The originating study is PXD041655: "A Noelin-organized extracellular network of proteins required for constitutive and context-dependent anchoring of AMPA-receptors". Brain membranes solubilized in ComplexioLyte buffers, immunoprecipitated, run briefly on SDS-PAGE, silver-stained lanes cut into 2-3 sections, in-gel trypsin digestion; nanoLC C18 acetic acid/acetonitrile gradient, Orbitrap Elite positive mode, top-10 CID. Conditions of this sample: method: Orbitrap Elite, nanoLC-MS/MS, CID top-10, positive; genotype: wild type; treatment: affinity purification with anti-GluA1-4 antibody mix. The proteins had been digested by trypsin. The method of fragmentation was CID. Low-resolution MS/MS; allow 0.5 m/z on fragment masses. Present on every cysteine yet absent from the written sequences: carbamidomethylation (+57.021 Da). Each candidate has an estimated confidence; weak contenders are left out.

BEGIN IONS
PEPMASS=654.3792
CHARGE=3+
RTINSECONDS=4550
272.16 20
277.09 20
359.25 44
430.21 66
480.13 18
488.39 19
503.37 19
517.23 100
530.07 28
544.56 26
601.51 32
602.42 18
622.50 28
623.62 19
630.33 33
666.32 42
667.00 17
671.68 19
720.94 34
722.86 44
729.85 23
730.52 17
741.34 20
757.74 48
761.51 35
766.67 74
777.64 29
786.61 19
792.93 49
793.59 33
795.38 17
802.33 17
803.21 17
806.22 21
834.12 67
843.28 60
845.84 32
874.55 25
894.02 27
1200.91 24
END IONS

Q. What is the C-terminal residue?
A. The residue is arginine (R).

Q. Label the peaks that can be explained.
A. 272.16 y2 +PR, 359.25 y3 +S, 430.21 y4 +A, 517.23 y5 +S, 630.33 y6 +L, 761.51 y7 +M, 874.55 y8 +L, 729.85 y13^2, 786.61 y14^2 +L, 843.28 y15^2 +L, 277.09 b2 +YL, 503.37 b4 +LL, 544.56 b9^2, 1200.91 b10 +L, 666.32 b11^2 +M, 722.86 b12^2 +L, 766.67 b13^2 +S, 802.33 b14^2 +A, 845.84 b15^2 +S, 894.02 b16^2 +P, 777.64 y14-18^2, 757.74 b13-18^2, 792.93 b14-18^2, 622.50 a5

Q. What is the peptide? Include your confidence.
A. YLLLFPNLLLMLSASPR (confidence 99%)

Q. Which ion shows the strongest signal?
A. mz=517.23; ion=y5; description=the last 5 residues (SASPR), charge 1+

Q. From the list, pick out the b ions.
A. b2, b4, b9, b10, b11, b12, b13, b14, b15 and b16.

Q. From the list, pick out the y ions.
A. y2, y3, y4, y5, y6, y7, y8, y13, y14 and y15.